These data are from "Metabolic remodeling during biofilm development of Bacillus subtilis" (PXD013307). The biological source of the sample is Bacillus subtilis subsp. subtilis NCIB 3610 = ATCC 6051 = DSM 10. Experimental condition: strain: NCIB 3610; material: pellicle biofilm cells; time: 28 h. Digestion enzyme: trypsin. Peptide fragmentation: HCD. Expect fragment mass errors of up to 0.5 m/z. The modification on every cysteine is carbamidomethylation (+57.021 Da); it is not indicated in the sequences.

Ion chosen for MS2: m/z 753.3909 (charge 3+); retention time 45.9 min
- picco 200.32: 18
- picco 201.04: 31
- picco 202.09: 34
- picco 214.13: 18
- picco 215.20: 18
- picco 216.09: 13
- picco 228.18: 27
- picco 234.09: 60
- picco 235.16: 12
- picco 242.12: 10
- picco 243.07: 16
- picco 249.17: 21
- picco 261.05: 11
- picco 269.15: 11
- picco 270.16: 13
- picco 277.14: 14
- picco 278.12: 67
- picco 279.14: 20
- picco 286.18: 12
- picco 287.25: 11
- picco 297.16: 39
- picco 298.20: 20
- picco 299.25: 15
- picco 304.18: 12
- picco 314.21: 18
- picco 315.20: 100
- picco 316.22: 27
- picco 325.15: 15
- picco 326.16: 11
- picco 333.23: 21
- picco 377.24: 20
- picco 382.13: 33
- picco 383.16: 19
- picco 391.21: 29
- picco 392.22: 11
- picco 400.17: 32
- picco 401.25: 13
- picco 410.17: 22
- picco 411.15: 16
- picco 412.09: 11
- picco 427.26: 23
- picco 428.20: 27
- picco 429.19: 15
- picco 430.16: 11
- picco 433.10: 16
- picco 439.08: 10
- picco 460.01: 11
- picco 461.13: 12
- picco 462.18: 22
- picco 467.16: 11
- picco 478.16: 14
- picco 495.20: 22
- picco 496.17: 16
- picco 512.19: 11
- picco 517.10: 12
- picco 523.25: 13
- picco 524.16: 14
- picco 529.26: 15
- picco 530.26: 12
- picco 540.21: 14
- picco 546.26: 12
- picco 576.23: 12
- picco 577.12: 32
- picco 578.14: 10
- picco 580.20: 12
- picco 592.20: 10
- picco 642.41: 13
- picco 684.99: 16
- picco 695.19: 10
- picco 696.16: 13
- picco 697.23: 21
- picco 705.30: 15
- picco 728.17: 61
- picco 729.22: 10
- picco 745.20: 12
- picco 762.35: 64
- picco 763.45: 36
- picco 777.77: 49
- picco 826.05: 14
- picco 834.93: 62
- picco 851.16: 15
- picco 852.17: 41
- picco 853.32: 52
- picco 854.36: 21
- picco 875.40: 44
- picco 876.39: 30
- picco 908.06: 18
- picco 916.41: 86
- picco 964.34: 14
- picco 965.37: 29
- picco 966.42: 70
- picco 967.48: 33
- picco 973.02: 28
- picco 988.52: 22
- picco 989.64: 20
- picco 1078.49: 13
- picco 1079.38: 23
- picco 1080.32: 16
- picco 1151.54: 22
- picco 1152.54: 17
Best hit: LSNLYNVSTDYLLGKDEVSK (0.99)
Modifications: none; Precursor mass error: +1.4 ppm; Intensity explained: 34%; Backbone bonds with an ion: 12 of 19
Annotation:
201.04 b2
234.09 y2
315.20 b3
333.23 y3
410.17 b4-H2O
428.20 b4
462.18 y4
576.23 y10 2+
577.12 y5
578.14 y5 iso1
705.30 y6 or b6
728.17 y13 2+
762.35 y7
763.45 y7 iso1
777.77 y14 2+ or b14 2+
875.40 y8
876.39 y8 iso1
916.41 y16 2+
988.52 y9
1151.54 y10
1152.54 y10 iso1